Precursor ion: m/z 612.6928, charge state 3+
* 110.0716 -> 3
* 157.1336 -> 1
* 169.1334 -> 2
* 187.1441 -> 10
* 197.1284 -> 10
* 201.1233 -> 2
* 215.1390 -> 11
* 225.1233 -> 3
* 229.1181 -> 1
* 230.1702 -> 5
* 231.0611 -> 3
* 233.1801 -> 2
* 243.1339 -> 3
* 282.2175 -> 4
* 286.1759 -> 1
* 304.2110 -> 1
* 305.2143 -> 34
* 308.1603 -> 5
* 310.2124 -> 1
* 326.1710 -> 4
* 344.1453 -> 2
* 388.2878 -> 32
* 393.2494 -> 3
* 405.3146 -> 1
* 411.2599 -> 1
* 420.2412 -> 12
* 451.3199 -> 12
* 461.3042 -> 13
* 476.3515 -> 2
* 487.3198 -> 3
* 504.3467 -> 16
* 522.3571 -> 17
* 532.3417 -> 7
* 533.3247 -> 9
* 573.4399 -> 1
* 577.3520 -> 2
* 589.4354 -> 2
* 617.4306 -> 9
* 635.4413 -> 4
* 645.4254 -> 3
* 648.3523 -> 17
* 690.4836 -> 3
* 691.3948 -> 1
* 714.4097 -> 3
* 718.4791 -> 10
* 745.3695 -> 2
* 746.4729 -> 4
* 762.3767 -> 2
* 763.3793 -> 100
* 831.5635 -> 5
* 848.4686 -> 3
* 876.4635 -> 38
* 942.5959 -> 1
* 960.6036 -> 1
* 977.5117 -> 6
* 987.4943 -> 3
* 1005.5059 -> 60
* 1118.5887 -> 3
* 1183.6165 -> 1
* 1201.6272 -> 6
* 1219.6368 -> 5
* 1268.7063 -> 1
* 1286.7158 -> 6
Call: (tmtpro)-DIDDLEIT(-h2o)LAK(tmtpro)
Estimated probability: 45%
Runners-up: (tmtpro)-DIDDLELT(-h2o)LAK(tmtpro) 45%
Measured neutral mass: 1835.057 Da
Peak identities (top candidate):
* 110.0716 -> 3 = ?
* 157.1336 -> 1 = ?
* 169.1334 -> 2 = int IT(-h2o)-CO
* 187.1441 -> 10 = ?
* 197.1284 -> 10 = int IT(-h2o)
* 201.1233 -> 2 = int ID-CO
* 215.1390 -> 11 = int LE-CO
* 225.1233 -> 3 = int LE-H2O
* 229.1181 -> 1 = int ID
* 230.1702 -> 5 = ?
* 231.0611 -> 3 = int DD
* 233.1801 -> 2 = ?
* 243.1339 -> 3 = int LE
* 282.2175 -> 4 = ?
* 286.1759 -> 1 = ?
* 304.2110 -> 1 = ?
* 305.2143 -> 34 = whole tag
* 308.1603 -> 5 = int EIT(-h2o)-H2O
* 310.2124 -> 1 = int IT(-h2o)L
* 326.1710 -> 4 = int EIT(-h2o)
* 344.1453 -> 2 = int IDD
* 388.2878 -> 32 = ?
* 393.2494 -> 3 = ?
* 405.3146 -> 1 = ?
* 411.2599 -> 1 = ?
* 420.2412 -> 12 = b1
* 451.3199 -> 12 = y1
* 461.3042 -> 13 = ?
* 476.3515 -> 2 = ?
* 487.3198 -> 3 = ?
* 504.3467 -> 16 = y2-H2O
* 522.3571 -> 17 = y2
* 532.3417 -> 7 = ?
* 533.3247 -> 9 = b2
* 573.4399 -> 1 = ?
* 577.3520 -> 2 = ?
* 589.4354 -> 2 = ?
* 617.4306 -> 9 = y3-H2O
* 635.4413 -> 4 = y3
* 645.4254 -> 3 = ?
* 648.3523 -> 17 = b3
* 690.4836 -> 3 = ?
* 691.3948 -> 1 = ?
* 714.4097 -> 3 = ?
* 718.4791 -> 10 = y4
* 745.3695 -> 2 = b4-H2O
* 746.4729 -> 4 = ?
* 762.3767 -> 2 = ?
* 763.3793 -> 100 = b4
* 831.5635 -> 5 = y5
* 848.4686 -> 3 = a5
* 876.4635 -> 38 = b5
* 942.5959 -> 1 = y6-H2O
* 960.6036 -> 1 = y6
* 977.5117 -> 6 = a6
* 987.4943 -> 3 = b6-H2O
* 1005.5059 -> 60 = b6
* 1118.5887 -> 3 = b7
* 1183.6165 -> 1 = b8-H2O
* 1201.6272 -> 6 = b8
* 1219.6368 -> 5 = ?
* 1268.7063 -> 1 = ?
* 1286.7158 -> 6 = y9-NH3

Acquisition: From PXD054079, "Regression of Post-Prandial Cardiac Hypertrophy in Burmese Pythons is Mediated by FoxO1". Sample: Python bivittatus. Sample details: material: heart ventricle tissue; mixed: pooled feeding timepoints (TMT multiplex). The sample was digested using trypsin. MS used: Q Exactive HF-X. Processing: isotope clusters collapsed and converted to charge 1; other peaks left as measured.